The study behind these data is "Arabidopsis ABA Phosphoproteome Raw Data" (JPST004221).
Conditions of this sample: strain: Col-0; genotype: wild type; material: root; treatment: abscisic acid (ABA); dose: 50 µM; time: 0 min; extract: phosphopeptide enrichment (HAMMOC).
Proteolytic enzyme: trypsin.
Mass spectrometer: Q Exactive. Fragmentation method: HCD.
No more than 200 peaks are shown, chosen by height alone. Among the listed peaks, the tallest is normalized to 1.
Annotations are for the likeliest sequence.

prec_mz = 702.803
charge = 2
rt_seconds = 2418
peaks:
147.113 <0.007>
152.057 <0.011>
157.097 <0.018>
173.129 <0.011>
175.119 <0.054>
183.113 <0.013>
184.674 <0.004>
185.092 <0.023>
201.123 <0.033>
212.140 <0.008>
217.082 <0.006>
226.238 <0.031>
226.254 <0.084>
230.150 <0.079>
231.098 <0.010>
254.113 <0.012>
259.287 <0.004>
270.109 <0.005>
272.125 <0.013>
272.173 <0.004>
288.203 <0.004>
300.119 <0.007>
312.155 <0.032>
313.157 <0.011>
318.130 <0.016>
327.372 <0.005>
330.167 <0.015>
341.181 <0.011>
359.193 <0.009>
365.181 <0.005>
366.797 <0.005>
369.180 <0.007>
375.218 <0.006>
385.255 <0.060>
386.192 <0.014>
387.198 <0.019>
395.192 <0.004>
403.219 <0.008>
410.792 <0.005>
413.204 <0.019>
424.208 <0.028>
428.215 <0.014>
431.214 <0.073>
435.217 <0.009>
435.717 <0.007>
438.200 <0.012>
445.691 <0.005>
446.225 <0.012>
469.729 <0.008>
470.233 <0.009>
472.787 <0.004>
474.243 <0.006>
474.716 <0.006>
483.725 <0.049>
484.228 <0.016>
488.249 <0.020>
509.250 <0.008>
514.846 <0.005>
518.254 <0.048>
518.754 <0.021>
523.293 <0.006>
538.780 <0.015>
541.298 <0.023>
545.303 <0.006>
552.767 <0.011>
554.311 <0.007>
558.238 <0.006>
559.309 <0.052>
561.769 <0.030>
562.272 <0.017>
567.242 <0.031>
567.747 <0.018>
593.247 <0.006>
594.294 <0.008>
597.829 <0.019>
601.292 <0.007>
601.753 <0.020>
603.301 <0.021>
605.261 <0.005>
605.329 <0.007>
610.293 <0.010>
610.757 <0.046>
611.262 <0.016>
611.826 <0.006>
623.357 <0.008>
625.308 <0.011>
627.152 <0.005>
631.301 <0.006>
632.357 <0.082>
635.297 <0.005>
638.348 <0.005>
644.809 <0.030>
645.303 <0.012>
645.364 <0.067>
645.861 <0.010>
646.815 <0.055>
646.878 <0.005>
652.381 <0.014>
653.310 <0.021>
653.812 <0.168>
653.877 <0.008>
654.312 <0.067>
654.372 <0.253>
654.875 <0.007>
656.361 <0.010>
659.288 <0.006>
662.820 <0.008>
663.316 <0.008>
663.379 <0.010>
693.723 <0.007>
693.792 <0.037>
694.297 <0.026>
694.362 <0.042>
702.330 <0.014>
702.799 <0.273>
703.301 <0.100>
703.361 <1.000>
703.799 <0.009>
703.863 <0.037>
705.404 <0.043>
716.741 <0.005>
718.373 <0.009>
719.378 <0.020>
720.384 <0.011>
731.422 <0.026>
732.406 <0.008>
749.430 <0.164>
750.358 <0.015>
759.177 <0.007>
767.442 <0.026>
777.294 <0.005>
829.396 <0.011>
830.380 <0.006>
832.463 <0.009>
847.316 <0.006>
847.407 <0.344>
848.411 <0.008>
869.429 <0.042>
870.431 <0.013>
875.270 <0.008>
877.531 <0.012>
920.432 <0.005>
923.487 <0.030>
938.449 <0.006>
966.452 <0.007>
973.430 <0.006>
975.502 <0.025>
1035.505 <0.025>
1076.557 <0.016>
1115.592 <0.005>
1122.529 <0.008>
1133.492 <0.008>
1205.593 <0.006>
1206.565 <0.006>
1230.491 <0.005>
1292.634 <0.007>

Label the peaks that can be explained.
* 157.097 = a2
* 175.119 = y1
* 185.092 = b2
* 254.113 = b3-18
* 272.125 = b3
* 341.181 = a4
* 369.180 = b4
* 387.198 = y3
* 435.217 = y7^2
* 435.717 = y7^2 13C
* 438.200 = b5-98
* 469.729 = y8-98^2
* 470.233 = y4-18
* 488.249 = y4
* 509.250 = b10-98^2
* 518.254 = y9-98^2
* 518.754 = y9-98^2 13C
* 558.238 = b10^2
* 561.769 = y10-98^2
* 562.272 = y10-98^2 13C
* 567.242 = y9^2
* 567.747 = y9^2 13C
* 601.753 = y10-18^2
* 610.293 = y11-98^2
* 610.757 = y10^2
* 611.262 = y10^2 13C
* 625.308 = y5
* 653.812 = prec-98^2
* 654.312 = prec-98^2 13C
* 659.288 = y11^2
* 693.792 = prec-18^2
* 694.297 = prec-18^2 13C
* 702.799 = prec^2
* 703.301 = prec^2 13C
* 703.799 = prec^2 13C2
* 869.429 = y7
* 870.431 = y7 13C
* 920.432 = b9-98
* 938.449 = y8-98
* 1035.505 = y9-98
* 1122.529 = y10-98
* 1133.492 = y9
* 1230.491 = b11

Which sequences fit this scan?
SPSPS(+79.97)PFHTPDR (high)

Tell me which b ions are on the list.
b2, b3, b4, b10 and b11.